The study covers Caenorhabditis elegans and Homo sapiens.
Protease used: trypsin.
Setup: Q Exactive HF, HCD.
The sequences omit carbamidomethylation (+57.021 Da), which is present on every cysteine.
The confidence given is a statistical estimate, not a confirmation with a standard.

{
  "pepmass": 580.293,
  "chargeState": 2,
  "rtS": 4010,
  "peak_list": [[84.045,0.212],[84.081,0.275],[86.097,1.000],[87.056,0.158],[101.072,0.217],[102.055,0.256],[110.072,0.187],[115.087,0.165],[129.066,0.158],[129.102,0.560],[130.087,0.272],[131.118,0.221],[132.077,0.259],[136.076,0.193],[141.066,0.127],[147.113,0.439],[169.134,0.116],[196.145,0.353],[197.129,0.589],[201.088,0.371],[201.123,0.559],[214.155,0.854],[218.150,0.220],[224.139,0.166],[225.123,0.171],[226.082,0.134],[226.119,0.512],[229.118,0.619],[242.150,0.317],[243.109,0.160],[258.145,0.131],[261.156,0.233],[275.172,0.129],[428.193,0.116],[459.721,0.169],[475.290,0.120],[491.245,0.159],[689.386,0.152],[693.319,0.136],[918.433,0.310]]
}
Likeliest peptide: QLPNVMSDGAK (90%)
PTMs: none | Elemental formula: C48H82N14O17S | Monoisotopic mass: 1158.5703 Da | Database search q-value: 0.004 | Source protein: Phosphoethanolamine N-methyltransferase 1 (pmt-1, Q23552) | Protein's organism: Caenorhabditis elegans | Neutral mass: 1158.571 Da
Peak assignments:
  147.11 y(1)
  218.15 y(2)
  275.17 y(3)
  918.43 y(9)
  459.72 y(9)++
  242.15 b(2)
  129.10 y(1)-H2O
  130.09 y(1)-NH3
  201.12 y(2)-NH3
  258.15 y(3)-NH3
  224.14 b(2)-H2O
  225.12 b(2)-NH3
  101.07 a(1)
  214.16 a(2)
  129.07 int. GA
  84.05 imm Q-NH3
  84.08 imm K-NH3
  86.10 imm L/I
  87.06 imm N